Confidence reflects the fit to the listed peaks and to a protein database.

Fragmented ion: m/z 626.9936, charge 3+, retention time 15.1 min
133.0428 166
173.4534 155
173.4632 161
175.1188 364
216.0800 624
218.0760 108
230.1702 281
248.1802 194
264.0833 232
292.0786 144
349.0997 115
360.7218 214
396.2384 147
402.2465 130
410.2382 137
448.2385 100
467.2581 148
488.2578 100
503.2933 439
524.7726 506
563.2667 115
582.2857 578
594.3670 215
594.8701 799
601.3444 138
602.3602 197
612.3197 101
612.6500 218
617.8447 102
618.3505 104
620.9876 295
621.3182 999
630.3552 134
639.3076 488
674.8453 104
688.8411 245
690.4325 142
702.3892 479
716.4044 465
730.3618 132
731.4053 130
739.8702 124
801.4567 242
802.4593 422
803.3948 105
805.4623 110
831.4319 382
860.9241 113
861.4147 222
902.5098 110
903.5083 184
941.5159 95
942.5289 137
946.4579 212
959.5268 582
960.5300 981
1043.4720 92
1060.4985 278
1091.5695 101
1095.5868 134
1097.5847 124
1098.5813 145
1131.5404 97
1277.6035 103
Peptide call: (+229.16)-RFNTANDDNVTQVR (99%)
Modified residues: a TMT 6/10/11-plex tag on the N-terminus
Calculated monoisotopic mass: 1877.9547 Da
Precursor error: +2.3 ppm
Backbone bonds with an ion: 10 of 13
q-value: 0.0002
Organism: Homo sapiens
Measured neutral mass: 1877.959 Da
Stretches of unproven order: R1-T4
Fragment ions:
133.0428 166 ?
173.4534 155 ?
173.4632 161 ?
175.1188 364 y(1)
216.0800 624 ?
218.0760 108 ?
230.1702 281 whole tag
248.1802 194 ?
264.0833 232 ?
292.0786 144 ?
349.0997 115 ?
360.7218 214 ?
396.2384 147 ?
402.2465 130 y(3)
410.2382 137 b(5)^2
448.2385 100 ?
467.2581 148 b(6)^2
488.2578 100 ?
503.2933 439 y(4)
524.7726 506 b(7)^2
563.2667 115 ?
582.2857 578 b(8)^2
594.3670 215 ?
594.8701 799 ?
601.3444 138 ?
602.3602 197 y(5)
612.3197 101 ?
612.6500 218 ?
617.8447 102 ?
618.3505 104 ?
620.9876 295 precursor-H2O^3
621.3182 999 precursor-NH3^3
630.3552 134 b(3)-NH3
639.3076 488 b(9)^2
674.8453 104 ?
688.8411 245 b(10)^2
690.4325 142 ?
702.3892 479 ?
716.4044 465 y(6)
730.3618 132 b(11)-H2O^2
731.4053 130 b(4)-NH3
739.8702 124 ?
801.4567 242 b(5)-H2O
802.4593 422 ?
803.3948 105 b(12)^2
805.4623 110 ?
831.4319 382 y(7)
860.9241 113 ?
861.4147 222 ?
902.5098 110 ?
903.5083 184 ?
941.5159 95 ?
942.5289 137 ?
946.4579 212 y(8)
959.5268 582 ?
960.5300 981 ?
1043.4720 92 y(9)-NH3
1060.4985 278 y(9)
1091.5695 101 ?
1095.5868 134 ?
1097.5847 124 ?
1098.5813 145 ?
1131.5404 97 y(10)
1277.6035 103 b(9)

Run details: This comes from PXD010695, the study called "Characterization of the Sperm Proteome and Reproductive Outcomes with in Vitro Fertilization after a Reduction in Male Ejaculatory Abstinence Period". The analysed material came from Homo sapiens. Sperm proteins digested with trypsin; label-free LC-MS/MS proteomics and analysis of lysine modifications (trimethyl, butyryl, propionyl, malonyl). Digested with trypsin. Note that the data were acquired on Orbitrap Fusion with HCD fragmentation.